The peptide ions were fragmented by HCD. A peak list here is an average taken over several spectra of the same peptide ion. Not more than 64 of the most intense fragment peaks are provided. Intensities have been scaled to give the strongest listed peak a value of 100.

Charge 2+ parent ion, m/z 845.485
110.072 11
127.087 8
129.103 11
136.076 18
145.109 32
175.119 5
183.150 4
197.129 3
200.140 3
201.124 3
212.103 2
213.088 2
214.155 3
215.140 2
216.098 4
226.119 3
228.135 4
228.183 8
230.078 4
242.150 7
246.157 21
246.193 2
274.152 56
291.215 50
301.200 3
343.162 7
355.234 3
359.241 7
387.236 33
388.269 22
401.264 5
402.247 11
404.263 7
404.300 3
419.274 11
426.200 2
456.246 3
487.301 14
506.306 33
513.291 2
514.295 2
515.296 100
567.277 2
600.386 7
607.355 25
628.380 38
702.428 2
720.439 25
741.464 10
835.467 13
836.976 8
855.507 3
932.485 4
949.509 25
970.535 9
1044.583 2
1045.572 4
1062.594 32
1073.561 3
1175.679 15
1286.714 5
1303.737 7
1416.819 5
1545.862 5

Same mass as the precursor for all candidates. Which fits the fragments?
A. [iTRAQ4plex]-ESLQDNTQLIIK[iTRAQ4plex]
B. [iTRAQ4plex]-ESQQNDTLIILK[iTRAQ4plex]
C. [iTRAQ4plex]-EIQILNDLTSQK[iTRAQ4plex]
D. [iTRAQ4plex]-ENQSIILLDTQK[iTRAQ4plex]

Option: C; peptide: [iTRAQ4plex]-EIQILNDLTSQK[iTRAQ4plex]. Matched b and y fragment ions: 6 for A, 5 for B, 18 for C and 4 for D.

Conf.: near certain, 99%
Peak assignments:
m/z 145.109: intact tag
m/z 197.129: internal-LT-18
m/z 200.140: internal-LN-28
m/z 214.155: internal-IQ-28
m/z 215.140: internal-LT
m/z 216.098: internal-SQ
m/z 228.135: internal-LN
m/z 230.078: internal-ND
m/z 242.150: internal-IQ
m/z 246.157: a1
m/z 274.152: b1
m/z 291.215: y1
m/z 343.162: internal-LND
m/z 355.234: internal-IQI
m/z 359.241: a2
m/z 387.236: b2
m/z 401.264: y2-18
m/z 402.247: y2-17
m/z 419.274: y2
m/z 456.246: internal-ILND
m/z 487.301: a3
m/z 506.306: y3
m/z 515.296: b3
m/z 600.386: a4
m/z 607.355: y4
m/z 628.380: b4
m/z 702.428: y5-18
m/z 720.439: y5
m/z 741.464: b5
m/z 835.467: y6
m/z 836.976: parent-17^2
m/z 855.507: b6
m/z 932.485: y7-17
m/z 949.509: y7
m/z 970.535: b7
m/z 1044.583: y8-18
m/z 1045.572: y8-17
m/z 1062.594: y8
m/z 1175.679: y9
m/z 1286.714: y10-17
m/z 1303.737: y10
m/z 1416.819: y11